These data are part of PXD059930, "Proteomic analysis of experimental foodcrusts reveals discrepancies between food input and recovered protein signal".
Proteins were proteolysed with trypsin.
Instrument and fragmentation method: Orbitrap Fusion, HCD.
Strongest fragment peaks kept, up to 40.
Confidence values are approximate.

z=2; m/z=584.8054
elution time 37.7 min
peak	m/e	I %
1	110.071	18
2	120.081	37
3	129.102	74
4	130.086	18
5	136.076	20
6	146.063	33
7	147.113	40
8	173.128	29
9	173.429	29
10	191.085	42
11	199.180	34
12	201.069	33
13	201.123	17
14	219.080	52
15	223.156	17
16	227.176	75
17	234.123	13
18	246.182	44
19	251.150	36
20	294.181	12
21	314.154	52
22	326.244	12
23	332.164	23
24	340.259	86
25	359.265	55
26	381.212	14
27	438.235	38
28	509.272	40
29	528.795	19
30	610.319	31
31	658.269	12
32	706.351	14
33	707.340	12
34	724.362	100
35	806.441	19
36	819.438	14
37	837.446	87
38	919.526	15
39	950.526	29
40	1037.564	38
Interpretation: MSILNTAGSFK
Probability correct: 99%
Other possibilities: none
Modified residues: none
Molecular formula: C51H85N13O16S
Precursor error: +0.4 ppm
Share of listed intensity explained: 69%
Bond coverage: 10 of 10
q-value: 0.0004
Stretches of unproven order: none
Matched peaks: [(724.362, "y7"), (837.446, "y8"), (227.176, "IL internal"), (129.102, "y1-H2O"), (219.080, "b2"), (314.154, "b3-H2O"), (191.085, "a2"), (147.113, "y1"), (509.272, "y5"), (1037.564, "y10"), (438.235, "y4"), (120.081, "immonium F"), (199.180, "IL-CO internal"), (201.069, "b2-H2O"), (610.319, "y6"), (950.526, "y9"), (173.128, "SI-CO internal"), (332.164, "b3"), (130.086, "y1-NH3"), (201.123, "SI internal"), (706.351, "y7-H2O"), (819.438, "y8-H2O"), (381.212, "y3"), (707.340, "y7-NH3"), (294.181, "y2")]